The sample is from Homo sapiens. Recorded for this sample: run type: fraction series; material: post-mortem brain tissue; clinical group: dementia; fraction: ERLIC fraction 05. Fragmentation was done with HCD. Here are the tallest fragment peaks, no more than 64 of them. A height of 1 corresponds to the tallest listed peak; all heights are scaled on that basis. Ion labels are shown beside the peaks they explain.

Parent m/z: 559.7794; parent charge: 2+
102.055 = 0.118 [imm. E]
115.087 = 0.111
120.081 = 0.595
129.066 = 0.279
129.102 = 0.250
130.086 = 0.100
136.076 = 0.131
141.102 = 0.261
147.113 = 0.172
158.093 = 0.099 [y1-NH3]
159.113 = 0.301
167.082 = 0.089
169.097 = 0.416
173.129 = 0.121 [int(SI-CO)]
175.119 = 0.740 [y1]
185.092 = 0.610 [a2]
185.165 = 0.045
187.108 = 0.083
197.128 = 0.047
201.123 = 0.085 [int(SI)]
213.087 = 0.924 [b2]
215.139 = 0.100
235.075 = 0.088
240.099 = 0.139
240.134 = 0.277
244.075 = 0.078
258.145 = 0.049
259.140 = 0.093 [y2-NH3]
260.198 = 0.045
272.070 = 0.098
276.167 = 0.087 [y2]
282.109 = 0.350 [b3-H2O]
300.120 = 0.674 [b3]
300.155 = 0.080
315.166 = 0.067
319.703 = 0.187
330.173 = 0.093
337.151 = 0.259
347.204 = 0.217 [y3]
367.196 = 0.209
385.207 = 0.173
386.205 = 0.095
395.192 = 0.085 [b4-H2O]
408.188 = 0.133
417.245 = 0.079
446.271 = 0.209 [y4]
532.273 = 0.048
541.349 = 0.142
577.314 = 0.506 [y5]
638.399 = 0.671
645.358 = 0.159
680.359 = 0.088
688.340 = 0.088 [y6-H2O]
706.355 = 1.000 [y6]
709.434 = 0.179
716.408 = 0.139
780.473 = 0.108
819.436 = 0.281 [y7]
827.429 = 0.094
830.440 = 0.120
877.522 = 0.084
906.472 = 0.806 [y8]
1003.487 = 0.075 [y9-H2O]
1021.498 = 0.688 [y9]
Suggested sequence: PDSIEMVATR
Assignment confidence: very high
Mods: none; Precursor error: +0.4 ppm; Bond coverage: 9 of 9; From protein: Laminin subunit beta-2 (LAMB2, P55268); Protein's organism: Homo sapiens; Precursor neutral mass: 1117.544 Da; Stretches of unproven order: none